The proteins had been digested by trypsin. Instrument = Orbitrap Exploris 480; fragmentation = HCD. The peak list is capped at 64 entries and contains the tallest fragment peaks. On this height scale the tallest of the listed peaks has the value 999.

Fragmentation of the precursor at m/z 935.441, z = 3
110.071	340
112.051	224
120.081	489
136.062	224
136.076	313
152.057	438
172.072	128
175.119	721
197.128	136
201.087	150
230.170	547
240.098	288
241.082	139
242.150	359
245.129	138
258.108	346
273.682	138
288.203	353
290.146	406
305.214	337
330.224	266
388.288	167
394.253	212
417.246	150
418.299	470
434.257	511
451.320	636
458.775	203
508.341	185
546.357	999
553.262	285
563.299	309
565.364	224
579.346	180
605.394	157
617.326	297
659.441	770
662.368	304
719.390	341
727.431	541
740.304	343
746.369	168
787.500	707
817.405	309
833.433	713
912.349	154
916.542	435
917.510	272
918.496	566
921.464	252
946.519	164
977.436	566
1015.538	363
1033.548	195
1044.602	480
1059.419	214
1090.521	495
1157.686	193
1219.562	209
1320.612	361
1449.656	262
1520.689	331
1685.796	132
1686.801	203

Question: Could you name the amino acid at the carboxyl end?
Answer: R, arginine.

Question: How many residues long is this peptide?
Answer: A total of 22 residues.

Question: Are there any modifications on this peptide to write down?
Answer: Yes (a TMTpro tag on the N-terminus).

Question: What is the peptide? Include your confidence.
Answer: [TMTpro]-EEVGNISILQENDFGDFGMDDR
Confidence in the match: 99%
Competing matches: -

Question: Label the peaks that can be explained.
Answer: 120.081 is immonium F, 175.119 is y1, 290.146 is y2, 305.214 is whole tag, 434.257 is b1, 563.299 is b2, 662.368 is b3, 719.390 is b4, 740.304 is y6, 833.433 is b5, 912.349 is y8, 946.519 is b6, 977.436 is y17-H2O(2+), 1015.538 is b7-H2O, 1033.548 is b7, 1059.419 is y9

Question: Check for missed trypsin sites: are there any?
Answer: None were missed.

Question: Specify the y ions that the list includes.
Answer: y1, y2, y6, y8 and y9.

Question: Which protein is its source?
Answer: Double-strand-break repair protein rad21 homolog (RAD21, O60216), residues 147 to 168.

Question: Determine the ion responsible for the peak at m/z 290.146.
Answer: That peak, m/z 290.146, is y2: the last 2 residues (DR), charge 1+.